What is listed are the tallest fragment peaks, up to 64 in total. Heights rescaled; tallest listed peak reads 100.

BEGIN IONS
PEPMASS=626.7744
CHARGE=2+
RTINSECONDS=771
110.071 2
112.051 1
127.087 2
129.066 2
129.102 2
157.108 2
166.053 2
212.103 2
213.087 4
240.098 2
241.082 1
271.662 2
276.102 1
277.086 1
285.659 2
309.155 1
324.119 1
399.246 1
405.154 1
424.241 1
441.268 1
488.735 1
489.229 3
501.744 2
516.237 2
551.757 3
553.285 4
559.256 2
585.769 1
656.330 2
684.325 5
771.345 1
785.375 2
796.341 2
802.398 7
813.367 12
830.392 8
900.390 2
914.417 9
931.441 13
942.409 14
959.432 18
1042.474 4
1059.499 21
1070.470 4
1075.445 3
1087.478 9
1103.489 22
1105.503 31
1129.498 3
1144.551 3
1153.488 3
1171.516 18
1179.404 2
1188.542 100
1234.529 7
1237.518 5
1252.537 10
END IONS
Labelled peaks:
y1 +M(+15.99): 166.053
b3 +RQR: 441.268
b4²⁺ +E: 285.659
b6 +ME: 830.392
b7 +E: 959.432
y2-H2O: 276.102
y2-NH3: 277.086
b3-NH3: 424.241
b4-NH3: 553.285
b5-NH3: 684.325
b6-NH3: 813.367
b7-NH3: 942.409
b8-NH3: 1070.470
a6: 802.398
a7: 931.441
parent: 1252.537
Suggested sequence: RQREMEEQM(+15.99) (firm)
Modifications: oxidation on M9 | Calculated mass: 1251.5336 Da | Cleavages seen: 5 of 8 | Protein match: Splicing factor, proline- and glutamine-rich (SFPQ, P23246) | Residues: 581-589 | Measured neutral mass: 1251.534 Da | Residues the ladder does not order: R1-R3, M5-E6

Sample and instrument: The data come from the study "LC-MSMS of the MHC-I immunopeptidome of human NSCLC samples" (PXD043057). The specimen is from Homo sapiens. Sample details: material: lung tumor tissue; clinical group: non-small cell lung carcinoma; extract: MHC class I immunoprecipitation (W6/32), eluted peptides. A protease was not used on the sample before the peptides were measured. The instrument used was orbitrap.